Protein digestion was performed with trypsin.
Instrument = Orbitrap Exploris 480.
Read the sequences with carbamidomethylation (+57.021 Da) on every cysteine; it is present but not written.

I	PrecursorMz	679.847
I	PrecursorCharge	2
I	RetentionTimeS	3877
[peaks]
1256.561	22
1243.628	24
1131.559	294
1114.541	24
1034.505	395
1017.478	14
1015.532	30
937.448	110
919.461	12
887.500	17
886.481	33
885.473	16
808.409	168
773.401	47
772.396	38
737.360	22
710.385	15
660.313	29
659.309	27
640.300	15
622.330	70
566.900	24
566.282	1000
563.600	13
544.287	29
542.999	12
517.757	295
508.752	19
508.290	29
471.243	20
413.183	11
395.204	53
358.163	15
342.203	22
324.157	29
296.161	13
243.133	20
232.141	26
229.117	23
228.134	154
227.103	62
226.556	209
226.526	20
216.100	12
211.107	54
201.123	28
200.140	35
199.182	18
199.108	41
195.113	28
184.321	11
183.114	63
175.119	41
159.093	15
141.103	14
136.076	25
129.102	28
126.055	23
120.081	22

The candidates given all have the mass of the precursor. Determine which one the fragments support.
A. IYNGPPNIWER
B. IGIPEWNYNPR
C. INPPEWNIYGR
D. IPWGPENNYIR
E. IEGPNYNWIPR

C = INPPEWNIYGR.

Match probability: 99%
Assigned peaks:
| m/z | ion |
|---|---|
| 175.119 | y1 |
| 232.141 | y2 |
| 395.204 | y3 |
| 508.290 | y4 |
| 622.330 | y5 |
| 808.409 | y6 |
| 937.448 | y7 |
| 1034.505 | y8 |
| 517.757 | y8(2+) |
| 1131.559 | y9 |
| 566.282 | y9(2+) |
| 228.134 | b2 |
| 737.360 | b6 |
| 1017.478 | y8-NH3 |
| 508.752 | y8-H2O(2+) |
| 1114.541 | y9-NH3 |
| 211.107 | b2-NH3 |
| 200.140 | a2 |
| 195.113 | int PP |
| 199.108 | int PE-CO |
| 227.103 | int PE |
| 324.157 | int PPE |
| 413.183 | int PEW |
| 136.076 | immonium Y |
| 159.093 | immonium W |
Another precursor seems to contribute: IDIEIIDSGPQR, charge 2, m/z 678.36; its peaks: b2 229.117, b3 342.203, b4 471.243, y5 544.287, y6 659.309, y7 772.396, y8 885.473